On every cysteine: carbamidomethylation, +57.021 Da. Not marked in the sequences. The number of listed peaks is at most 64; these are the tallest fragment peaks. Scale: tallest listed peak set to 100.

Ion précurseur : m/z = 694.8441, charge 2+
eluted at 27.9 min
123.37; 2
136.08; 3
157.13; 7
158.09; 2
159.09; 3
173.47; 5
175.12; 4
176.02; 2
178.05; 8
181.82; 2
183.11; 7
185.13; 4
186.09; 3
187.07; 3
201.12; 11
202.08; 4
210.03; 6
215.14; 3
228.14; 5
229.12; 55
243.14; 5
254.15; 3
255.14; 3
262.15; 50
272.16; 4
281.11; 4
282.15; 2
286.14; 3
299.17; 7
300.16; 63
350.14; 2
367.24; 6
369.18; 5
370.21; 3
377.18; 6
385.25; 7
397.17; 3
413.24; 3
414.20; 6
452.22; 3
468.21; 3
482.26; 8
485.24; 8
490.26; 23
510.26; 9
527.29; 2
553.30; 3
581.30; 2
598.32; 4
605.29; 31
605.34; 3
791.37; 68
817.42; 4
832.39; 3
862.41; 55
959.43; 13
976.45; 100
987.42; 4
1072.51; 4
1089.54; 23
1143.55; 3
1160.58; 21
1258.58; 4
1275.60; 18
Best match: IDALNAWDLDSR
Confidence: 0.99
Alternative assignments: nothing close
Formula: C60H93N17O21
Calculated monoisotopic mass: 1387.6732 Da
Error: +0.3 ppm
Backbone bonds with an ion: 11 of 11
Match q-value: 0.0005
Protein: Energy-dependent translational throttle protein EttA (oleB, Q1Q5R4)
Position in protein: 137-148
Neutral mass: 1387.674 Da
Stretches of unproven order: none
Fragment annotation:
157.13	int(AL-28)
158.09	y1-17
159.09	imm. W
175.12	y1
185.13	int(AL)
186.09	int(NA)
187.07	int(DA)
201.12	a2
228.14	int(LN)
229.12	b2
262.15	y2
272.16	a3
282.15	b3-18
299.17	int(ALN)
300.16	b3
370.21	int(ALNA)
377.18	y3
385.25	a4
413.24	b4
414.20	int(DALN)
490.26	y4
510.26	b5-17
527.29	b5
581.30	b6-17
598.32	b6
605.29	y5
791.37	y6
862.41	y7
959.43	y8-17
976.45	y8
1072.51	y9-17
1089.54	y9
1143.55	y10-17
1160.58	y10
1258.58	y11-17
1275.60	y11

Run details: Source species: Candidatus Kuenenia stuttgartensis. The sample: run type: fraction series; strain: CSTR1; material: cell extract; extract: size exclusion fraction F17 (0.5 mL); fraction: F17. Digest: trypsin. Data were collected with HCD fragmentation on Orbitrap Fusion.